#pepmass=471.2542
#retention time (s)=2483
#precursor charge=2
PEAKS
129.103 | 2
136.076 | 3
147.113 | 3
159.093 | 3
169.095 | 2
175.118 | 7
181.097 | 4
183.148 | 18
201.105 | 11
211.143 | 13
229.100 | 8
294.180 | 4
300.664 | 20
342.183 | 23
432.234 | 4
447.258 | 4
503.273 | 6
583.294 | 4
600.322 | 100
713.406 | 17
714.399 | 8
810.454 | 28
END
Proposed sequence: MPLPAAWR
Reliability: high
Mods: none | Theoretical neutral mass: 940.4953 Da | Error: -1.5 ppm | Matched intensity: 91% | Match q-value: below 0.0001 | Protein match: MYG1 protein C27H6.8 (C27H6.8, O17606) | Position in protein: 276-283 | Organism: Caenorhabditis elegans
Identified fragments:
y5 600.322
y7 810.454
b3 342.183
y5^2 300.664
int PL-28 183.148
y6 713.406
int PL 211.143
a2 201.105
b2 229.100
y1 175.118
y4 503.273
y5-17 583.294
y3 432.234
imm(W) 159.093
int PA 169.095

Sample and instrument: Sample source (organism): Caenorhabditis elegans. Sample conditions: material: embryos; treatment: heat stress (26 °C); extract: GFP-Trap immunoprecipitation. Proteins were cut into peptides with trypsin. Spectra from Orbitrap Exploris 480, fragmentation method HCD.